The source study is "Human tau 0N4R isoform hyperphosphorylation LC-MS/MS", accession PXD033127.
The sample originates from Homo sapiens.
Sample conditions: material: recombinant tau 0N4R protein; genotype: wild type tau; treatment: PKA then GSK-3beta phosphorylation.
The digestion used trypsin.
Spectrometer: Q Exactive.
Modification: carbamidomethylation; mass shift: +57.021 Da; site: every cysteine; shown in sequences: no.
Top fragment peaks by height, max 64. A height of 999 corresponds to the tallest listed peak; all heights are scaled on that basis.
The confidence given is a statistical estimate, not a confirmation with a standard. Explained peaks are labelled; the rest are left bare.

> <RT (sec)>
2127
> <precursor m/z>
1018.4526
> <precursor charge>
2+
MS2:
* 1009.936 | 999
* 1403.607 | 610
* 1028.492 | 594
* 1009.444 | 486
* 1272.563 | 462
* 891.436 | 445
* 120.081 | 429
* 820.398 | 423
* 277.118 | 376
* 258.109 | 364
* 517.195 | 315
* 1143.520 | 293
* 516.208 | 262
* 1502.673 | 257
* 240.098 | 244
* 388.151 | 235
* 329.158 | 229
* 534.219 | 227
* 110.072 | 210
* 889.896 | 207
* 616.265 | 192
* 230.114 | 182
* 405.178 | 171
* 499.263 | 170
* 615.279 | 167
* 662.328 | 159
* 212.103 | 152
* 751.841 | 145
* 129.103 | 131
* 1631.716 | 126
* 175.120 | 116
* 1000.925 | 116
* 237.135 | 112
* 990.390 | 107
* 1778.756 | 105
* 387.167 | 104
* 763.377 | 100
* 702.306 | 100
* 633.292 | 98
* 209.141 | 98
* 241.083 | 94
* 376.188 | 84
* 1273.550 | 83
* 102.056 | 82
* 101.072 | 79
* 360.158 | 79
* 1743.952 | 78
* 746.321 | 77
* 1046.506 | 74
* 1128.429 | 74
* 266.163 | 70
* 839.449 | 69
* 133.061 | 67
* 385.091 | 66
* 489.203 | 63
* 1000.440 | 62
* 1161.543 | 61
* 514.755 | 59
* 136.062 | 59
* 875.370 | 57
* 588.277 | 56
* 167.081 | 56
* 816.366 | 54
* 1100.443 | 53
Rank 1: no reliable match
Observed mass: 2034.891 Da